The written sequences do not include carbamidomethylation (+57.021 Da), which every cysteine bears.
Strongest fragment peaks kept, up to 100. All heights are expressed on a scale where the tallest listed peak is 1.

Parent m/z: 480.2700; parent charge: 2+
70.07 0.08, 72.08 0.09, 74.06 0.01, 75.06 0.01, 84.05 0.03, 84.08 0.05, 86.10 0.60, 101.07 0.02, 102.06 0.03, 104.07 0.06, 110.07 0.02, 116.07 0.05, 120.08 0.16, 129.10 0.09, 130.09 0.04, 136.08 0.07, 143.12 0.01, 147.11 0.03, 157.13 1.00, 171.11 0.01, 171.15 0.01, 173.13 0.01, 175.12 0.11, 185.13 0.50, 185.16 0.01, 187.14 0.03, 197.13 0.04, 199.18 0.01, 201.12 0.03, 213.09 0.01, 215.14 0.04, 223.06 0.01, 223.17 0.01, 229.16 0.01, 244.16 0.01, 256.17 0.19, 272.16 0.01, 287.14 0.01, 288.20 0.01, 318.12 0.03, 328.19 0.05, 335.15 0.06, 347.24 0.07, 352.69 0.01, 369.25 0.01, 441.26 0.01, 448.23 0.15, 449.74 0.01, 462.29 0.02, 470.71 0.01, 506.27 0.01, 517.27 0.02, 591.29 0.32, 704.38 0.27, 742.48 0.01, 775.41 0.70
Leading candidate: AIALE[Methyl]LCR
Est. probability: 90%
Competing matches: none found
Mods: methylation on E5
Molecular formula: C41H74N12O12S
Calculated monoisotopic mass: 958.5270 Da
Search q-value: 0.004
Peak identities: 157.13 = a2 | 775.41 = y6 | 86.10 = imm. L/I | 185.13 = b2 | 591.29 = y4 | 704.38 = y5 | 256.17 = b3 | 448.23 = y3 | 175.12 = y1 | 335.15 = y2 | 328.19 = internal ALE[Methyl] | 318.12 = y2-17 | 287.14 = y4-18^2+ | 369.25 = b4 | 352.69 = y5^2+

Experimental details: Species sampled: Arabidopsis thaliana. Digestion: trypsin. Instrument used: Q Exactive HF. Fragment peaks have been charge-reduced to 1+ wherever their charge could be determined.